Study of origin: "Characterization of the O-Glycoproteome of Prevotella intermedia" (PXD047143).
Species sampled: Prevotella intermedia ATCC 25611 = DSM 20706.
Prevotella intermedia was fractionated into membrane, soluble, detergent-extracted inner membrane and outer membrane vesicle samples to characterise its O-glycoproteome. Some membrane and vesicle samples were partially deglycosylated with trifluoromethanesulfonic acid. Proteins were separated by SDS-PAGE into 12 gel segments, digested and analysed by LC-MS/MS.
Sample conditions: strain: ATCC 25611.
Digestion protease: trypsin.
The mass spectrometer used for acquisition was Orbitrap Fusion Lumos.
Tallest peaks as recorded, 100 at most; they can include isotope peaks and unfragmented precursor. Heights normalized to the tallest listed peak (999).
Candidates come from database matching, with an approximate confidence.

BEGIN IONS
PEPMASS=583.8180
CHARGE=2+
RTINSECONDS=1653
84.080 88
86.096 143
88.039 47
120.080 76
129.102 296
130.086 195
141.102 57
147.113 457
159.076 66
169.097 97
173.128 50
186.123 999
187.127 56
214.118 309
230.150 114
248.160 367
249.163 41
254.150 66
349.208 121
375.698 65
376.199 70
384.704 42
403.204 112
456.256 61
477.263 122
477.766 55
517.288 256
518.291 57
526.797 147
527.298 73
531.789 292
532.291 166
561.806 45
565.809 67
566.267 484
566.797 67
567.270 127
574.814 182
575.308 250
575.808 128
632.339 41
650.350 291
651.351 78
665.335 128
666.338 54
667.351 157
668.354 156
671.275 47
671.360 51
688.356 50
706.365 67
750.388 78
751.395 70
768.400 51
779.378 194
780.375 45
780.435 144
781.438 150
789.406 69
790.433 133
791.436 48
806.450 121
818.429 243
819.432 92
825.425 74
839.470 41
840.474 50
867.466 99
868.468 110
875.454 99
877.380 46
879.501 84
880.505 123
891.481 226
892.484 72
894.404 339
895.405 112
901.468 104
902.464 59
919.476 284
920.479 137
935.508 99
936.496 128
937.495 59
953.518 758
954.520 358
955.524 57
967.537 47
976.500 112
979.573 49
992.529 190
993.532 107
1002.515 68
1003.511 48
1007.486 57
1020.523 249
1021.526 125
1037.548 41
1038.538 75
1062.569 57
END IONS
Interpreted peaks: 147.113 y1, 248.160 y2, 349.208 y3, 650.350 y6, 806.450 y7, 953.518 y8, 477.263 y8++, 526.797 y9++, 214.118 b2, 517.288 b4, 671.360 b6, 818.429 b7, 919.476 b8, 1020.523 b9, 129.102 y1-H2O, 130.086 y1-NH3, 230.150 y2-H2O, 632.339 y6-H2O, 935.508 y8-H2O, 936.496 y8-NH3, 901.468 b8-H2O, 1002.515 b9-H2O, 186.123 a2, 790.433 a7, 891.481 a8, 992.529 a9, 574.814 precursor-H2O++, 575.308 precursor-NH3++, 84.080 imm. K-NH3, 120.080 imm. F, 187.127 a2 13C, 249.163 y2 13C, 477.766 y8++ 13C, 518.291 b4 13C, 527.298 y9++ 13C, 575.808 precursor-NH3++ 13C, 651.351 y6 13C, 791.436 a7 13C, 819.432 b7 13C, 892.484 a8 13C, 902.464 b8-H2O 13C, 920.479 b8 13C, 937.495 y8-NH3 13C, 954.520 y8 13C, 955.524 y8 13C2, 993.532 a9 13C, 1003.511 b9-H2O 13C, 1021.526 b9 13C
Leading candidate: NVFRPGFTTK (0.99)
Modifications: none; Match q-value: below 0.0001; Measured neutral mass: 1165.621 Da
Probably co-isolated: ASLDNVYNNR, 2+, precursor 583.28. Ions: 159.076 b2, 403.204 y3, 566.267 y4, 665.335 y5, 779.378 y6, 894.404 y7, 1007.486 y8